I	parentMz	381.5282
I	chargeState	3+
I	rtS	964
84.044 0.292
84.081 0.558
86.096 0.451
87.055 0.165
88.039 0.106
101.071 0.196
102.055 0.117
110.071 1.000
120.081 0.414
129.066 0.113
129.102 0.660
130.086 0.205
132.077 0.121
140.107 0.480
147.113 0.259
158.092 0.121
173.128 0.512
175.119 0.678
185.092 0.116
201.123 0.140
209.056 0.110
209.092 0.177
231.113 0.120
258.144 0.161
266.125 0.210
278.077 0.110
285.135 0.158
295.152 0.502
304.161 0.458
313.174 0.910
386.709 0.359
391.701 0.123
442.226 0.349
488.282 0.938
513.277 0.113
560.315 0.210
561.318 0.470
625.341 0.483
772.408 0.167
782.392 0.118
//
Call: NQQFHK(+56.03)ER
Confidence in the match: 90%
Chemical formula: C49H75N17O15
Error: -0.1 ppm
Share of listed intensity explained: 53%
Bonds covered: 5 of 7
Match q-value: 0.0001
Organism: Homo sapiens
Precursor neutral mass: 1141.563 Da
Order taken from the database: N1-Q3
Peak assignments:
110.071: immonium H
488.282: y3
313.174: y4++
175.119: y1
625.341: y4
304.161: y2
120.081: immonium F
386.709: y5++
442.226: y6-NH3++
84.044: immonium E-H2O
101.071: immonium Q
772.408: y5
87.055: a1
285.135: int FH
158.092: y1-NH3
102.055: immonium E

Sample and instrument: Species listed for the study: Escherichia coli and Homo sapiens. Conditions of this sample: strain: A549; material: cells; treatment: 4% formaldehyde fixation; dose: 1 mM labeling reagent; time: 30 min labeling; medium: Ham's F-12K with 10% FBS. Proteolysis was carried out with trypsin. Spectra from Orbitrap Eclipse, fragmentation method HCD.